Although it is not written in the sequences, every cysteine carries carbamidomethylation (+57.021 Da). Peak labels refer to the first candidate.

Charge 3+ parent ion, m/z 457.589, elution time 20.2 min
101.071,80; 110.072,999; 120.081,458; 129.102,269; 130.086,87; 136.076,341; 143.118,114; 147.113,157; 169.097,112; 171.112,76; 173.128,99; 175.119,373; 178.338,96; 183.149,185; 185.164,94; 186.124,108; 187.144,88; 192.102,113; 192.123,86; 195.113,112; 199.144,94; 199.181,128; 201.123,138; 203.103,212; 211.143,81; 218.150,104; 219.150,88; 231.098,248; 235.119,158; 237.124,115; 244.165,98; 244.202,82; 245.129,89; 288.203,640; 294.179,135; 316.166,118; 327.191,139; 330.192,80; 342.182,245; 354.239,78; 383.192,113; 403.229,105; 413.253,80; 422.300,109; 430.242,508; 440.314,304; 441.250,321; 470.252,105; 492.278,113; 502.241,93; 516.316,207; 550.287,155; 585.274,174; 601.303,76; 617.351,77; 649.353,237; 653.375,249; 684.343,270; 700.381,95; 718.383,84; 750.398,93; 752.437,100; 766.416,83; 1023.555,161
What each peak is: 110.072 (Imm-H) | 175.119 (y1) | 235.119 (b2) | 288.203 (y2) | 327.191 (y5++) | 330.192 (b3-H2O) | 383.192 (PLGD internal) | 403.229 (y3) | 502.241 (b5-H2O) | 516.316 (y4) | 601.303 (b6-H2O) | 617.351 (y11++) | 653.375 (y5) | 700.381 (b7-H2O) | 718.383 (b7) | 752.437 (y6) | 1023.555 (y9)
Candidates, best first:
- HPLGDVVHLDLR (very strong)
Chemical formula: C61H99N19O17 | Matched intensity: 34% | Cleavages seen: 9 of 11 | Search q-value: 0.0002 | Organism: Vibrio cholerae | Residues the ladder does not order: G4-V6

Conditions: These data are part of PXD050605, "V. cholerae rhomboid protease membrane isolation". The specimen is from Vibrio cholerae O1 biovar El Tor str. N16961. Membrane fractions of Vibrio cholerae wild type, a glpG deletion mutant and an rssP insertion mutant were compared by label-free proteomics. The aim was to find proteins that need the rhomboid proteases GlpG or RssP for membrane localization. The sample: strain: N16961; material: membrane fraction; fraction: gel band 10. The protease here was trypsin. Analysis was carried out on Orbitrap Fusion Lumos.